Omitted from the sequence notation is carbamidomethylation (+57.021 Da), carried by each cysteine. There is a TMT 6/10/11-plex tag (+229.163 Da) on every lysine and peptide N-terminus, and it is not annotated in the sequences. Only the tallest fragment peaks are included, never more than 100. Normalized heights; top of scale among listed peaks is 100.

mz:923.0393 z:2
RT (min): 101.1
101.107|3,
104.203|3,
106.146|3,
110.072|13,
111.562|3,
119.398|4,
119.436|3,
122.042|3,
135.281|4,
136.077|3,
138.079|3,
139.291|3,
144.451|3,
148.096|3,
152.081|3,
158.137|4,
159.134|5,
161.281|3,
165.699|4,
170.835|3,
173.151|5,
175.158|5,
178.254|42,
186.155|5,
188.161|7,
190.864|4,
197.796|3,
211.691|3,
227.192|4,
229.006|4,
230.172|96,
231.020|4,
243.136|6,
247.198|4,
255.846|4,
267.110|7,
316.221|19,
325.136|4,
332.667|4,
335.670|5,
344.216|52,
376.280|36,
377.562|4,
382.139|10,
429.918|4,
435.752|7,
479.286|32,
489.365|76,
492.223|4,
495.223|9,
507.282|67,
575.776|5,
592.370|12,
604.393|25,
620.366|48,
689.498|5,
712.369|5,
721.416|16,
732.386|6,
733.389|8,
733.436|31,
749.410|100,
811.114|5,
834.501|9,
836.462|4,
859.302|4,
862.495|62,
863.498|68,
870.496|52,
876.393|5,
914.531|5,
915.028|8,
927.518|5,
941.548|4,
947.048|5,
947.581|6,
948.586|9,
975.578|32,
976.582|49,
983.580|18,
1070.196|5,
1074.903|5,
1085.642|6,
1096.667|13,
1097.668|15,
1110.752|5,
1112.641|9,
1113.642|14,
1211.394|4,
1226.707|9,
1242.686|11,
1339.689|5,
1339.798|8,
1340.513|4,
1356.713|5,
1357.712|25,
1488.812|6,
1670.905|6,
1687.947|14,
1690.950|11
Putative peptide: NYLELLHEDLK [99%]
Modifications: only the fixed ones
Formula: C79[13C]8H139N17[15N]2O24
Precursor mass error: +10.3 ppm
Bonds covered: 10 of 10
From protein: Small ribosomal subunit protein uS3 (rpsC, B8G1X2)
Protein's organism: Desulfitobacterium hafniense
Measured neutral mass: 1844.064 Da
Residues whose order the peaks leave open: none
What each peak is:
mz,ion
110.072,imm H
136.077,imm Y
230.172,intact tag
243.136,internal LE
267.110,internal HE
316.221,a1
344.216,b1
376.280,y1
382.139,internal HED
435.752,y5²⁺
479.286,a2
489.365,y2
495.223,internal LHED
507.282,b2
592.370,a3
604.393,y3
620.366,b3
721.416,a4
732.386,b4-NH3
733.436,y4
749.410,b4
834.501,a5
862.495,b5
863.498,b5 iso1
870.496,y5
914.531,precursor-NH3²⁺
915.028,precursor-NH3²⁺ iso1
947.581,a6
975.578,b6
983.580,y6
1096.667,y7
1097.668,y7 iso1
1112.641,b7
1339.689,b9-NH3
1356.713,b9

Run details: Source species: Desulfitobacterium hafniense DCB-2. Sample conditions: strain: DCB-2; material: cells; extract: OFF-Gel peptide fraction; fraction: 03. The peptides result from digestion with trypsin. The spectra come from Orbitrap Fusion Lumos, and fragmentation was by HCD.